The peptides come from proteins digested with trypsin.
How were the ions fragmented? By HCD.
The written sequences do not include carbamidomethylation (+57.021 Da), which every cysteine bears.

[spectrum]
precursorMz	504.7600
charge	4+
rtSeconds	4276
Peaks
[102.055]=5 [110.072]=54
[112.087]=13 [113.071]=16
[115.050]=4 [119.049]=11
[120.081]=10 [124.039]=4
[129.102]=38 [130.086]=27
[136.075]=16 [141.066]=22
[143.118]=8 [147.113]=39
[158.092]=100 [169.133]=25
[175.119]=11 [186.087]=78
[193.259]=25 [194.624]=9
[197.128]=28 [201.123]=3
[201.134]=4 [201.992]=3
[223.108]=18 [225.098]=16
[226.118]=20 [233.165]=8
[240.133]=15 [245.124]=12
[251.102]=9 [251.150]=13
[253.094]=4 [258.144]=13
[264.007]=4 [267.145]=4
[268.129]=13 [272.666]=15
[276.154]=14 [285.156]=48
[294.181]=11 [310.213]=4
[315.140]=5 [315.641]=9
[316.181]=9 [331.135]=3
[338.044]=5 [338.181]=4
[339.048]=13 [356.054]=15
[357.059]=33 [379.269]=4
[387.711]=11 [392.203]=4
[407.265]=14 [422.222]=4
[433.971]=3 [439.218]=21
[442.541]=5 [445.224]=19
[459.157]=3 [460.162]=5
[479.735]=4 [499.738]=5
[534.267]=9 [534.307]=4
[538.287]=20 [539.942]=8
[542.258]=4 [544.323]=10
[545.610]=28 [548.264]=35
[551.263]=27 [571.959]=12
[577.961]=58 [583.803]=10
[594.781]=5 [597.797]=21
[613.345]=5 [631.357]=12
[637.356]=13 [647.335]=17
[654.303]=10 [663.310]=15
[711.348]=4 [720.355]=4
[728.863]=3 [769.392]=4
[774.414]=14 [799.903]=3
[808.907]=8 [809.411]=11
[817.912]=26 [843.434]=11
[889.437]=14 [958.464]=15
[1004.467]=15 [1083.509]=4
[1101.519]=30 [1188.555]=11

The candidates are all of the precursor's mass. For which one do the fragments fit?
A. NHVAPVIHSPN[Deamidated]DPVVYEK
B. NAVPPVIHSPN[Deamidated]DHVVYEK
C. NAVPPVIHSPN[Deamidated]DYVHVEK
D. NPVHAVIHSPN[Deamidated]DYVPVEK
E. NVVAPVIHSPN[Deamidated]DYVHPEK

Choose B, NAVPPVIHSPN[Deamidated]DHVVYEK.

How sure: very high, 99%
Ions assigned: a2 = 158.092, b2 = 186.087, y15(3+) = 577.961, immonium H = 110.072, b3 = 285.156, y1 = 147.113, y1-H2O = 129.102, y9 = 1101.519, y14(3+) = 545.610, internal VP = 197.128, y1-NH3 = 130.086, y9(2+) = 551.263, y14(2+) = 817.912, internal VP-CO = 169.133, y3 = 439.218, y4 = 538.287, y7(2+) = 445.224, immonium Y = 136.075, internal HS = 225.098, y11(2+) = 663.310, y8 = 1004.467, internal PPVI = 407.265, y2 = 276.154, y7 = 889.437, y6 = 774.414, b3-NH3 = 268.129, y2-H2O = 258.144, y5 = 637.356, internal IH = 251.150, internal PPVIHS = 631.357, y10 = 1188.555, internal VPP = 294.181, y14-H2O(2+) iso1 = 809.411, y6(2+) = 387.711, y11-H2O(2+) = 654.303, internal PPVIH = 544.323, y14-H2O(2+) = 808.907, immonium E = 102.055, y11(3+) = 442.541, y10(2+) = 594.781, internal PVI = 310.213, internal IHS = 338.181, y13(2+) = 769.392, y9-H2O(2+) = 542.258, b3-H2O = 267.145, internal DH = 253.094, y9-H2O = 1083.509